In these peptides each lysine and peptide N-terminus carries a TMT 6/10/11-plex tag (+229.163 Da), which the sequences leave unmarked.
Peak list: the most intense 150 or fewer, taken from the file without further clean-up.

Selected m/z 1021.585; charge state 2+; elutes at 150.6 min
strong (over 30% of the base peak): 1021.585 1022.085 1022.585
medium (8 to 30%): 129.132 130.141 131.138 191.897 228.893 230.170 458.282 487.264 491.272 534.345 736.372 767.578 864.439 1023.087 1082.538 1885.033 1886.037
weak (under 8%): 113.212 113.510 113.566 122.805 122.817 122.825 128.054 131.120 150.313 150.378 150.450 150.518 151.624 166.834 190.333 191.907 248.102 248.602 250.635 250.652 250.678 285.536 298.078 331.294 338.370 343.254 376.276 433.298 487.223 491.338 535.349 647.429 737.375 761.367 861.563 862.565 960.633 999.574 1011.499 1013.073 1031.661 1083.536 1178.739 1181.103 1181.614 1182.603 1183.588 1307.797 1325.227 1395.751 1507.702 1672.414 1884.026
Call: LDYDQFAVTLITGK - confident, 99%
PTMs: only the fixed ones
Chemical formula: C89[13C]8H154N18[15N]2O27
Calculated mass: 2041.1501 Da
Intensity explained: 67%
Cleavages seen: 11 of 13
Neutral mass: 2041.155 Da
Order taken from the database: Y3-D4, T9-L10
Peak annotations:
mz,ion
129.132,reporter
130.141,reporter
131.138,reporter
230.170,cleaved tag
343.254,b1
376.276,y1
433.298,y2
458.282,b2
534.345,y3
535.349,y3+i
647.429,y4
736.372,b4
737.375,b4+i
861.563,y6
862.565,y6+i
864.439,b5
960.633,y7
1011.499,b6
1013.073,precursor-NH3²⁺
1021.585,precursor²⁺
1022.085,precursor²⁺+i
1022.585,precursor²⁺+2i
1023.087,precursor²⁺+3i
1031.661,y8
1082.538,b7
1083.536,b7+i
1178.739,y9
1181.614,b8
1395.751,b10

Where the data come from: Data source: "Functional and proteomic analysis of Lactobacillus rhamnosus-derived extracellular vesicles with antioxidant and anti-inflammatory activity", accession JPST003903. Sample source (organism): Lacticaseibacillus rhamnosus. Sample details: strain: BS-Pro-8 (KCTC 15876BP); material: bacterial vesicles (extracellular vesicles and cell-derived vesicles, pooled); method: TMT 6-plex, nano-LC C18, Orbitrap Exploris 480; tmt channels: extracellular vesicles and cell-derived vesicles. Digested with trypsin. Fragmented using HCD.